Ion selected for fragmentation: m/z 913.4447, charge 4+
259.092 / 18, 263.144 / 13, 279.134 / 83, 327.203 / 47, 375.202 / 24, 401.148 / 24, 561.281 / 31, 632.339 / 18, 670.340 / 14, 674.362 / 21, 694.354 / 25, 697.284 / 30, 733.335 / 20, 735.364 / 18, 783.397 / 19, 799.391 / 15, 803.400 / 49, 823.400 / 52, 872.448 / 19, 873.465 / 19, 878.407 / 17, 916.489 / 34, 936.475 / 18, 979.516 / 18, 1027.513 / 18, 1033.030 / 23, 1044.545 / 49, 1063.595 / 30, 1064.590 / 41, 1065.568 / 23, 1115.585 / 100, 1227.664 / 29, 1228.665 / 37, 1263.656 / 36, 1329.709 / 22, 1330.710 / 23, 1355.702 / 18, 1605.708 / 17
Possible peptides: {"LVNLGC[Carbamidomethyl]ATGHPSYVMSSSFANQTIAQIELWAER": "90%"}
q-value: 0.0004
Measured neutral mass: 3649.750 Da
Residues whose order the peaks leave open: L1-N3, L4-V14, M15-Q22, A31-R33
Peak labels: [(327.203, "b3"), (375.202, "y3"), (561.281, "y4"), (674.362, "y5"), (735.364, "b14^2"), (803.400, "y6"), (916.489, "y7"), (1027.513, "y8-NH3"), (1044.545, "y8"), (1115.585, "y9"), (1228.665, "y10"), (1329.709, "y11"), (1330.710, "y11 isotope")]

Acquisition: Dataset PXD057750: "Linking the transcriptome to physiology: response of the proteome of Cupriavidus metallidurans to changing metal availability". Origin (species): Cupriavidus metallidurans CH34. Sample conditions: medium: Tris-buffered mineral salt medium with sodium gluconate. Digestion: trypsin. Instrument: Orbitrap Exploris 480 (fragmentation by HCD).